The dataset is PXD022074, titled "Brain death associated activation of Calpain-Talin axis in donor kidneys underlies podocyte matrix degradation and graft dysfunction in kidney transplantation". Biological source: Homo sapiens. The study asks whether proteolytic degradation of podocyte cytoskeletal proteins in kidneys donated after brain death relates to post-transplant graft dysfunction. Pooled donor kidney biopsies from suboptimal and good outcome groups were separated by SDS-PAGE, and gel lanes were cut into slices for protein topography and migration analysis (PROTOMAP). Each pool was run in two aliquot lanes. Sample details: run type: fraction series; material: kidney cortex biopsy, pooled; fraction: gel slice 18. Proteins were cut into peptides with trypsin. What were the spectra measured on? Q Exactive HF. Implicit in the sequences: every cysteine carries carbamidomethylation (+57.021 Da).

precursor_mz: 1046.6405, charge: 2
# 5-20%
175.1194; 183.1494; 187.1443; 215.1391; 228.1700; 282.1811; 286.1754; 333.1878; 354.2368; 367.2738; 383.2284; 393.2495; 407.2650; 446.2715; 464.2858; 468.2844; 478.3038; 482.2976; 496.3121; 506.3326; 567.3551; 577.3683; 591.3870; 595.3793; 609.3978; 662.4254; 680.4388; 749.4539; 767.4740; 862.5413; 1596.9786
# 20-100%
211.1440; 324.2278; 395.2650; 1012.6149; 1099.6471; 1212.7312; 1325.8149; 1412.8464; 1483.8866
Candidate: none found
Measured neutral mass: 2091.266 Da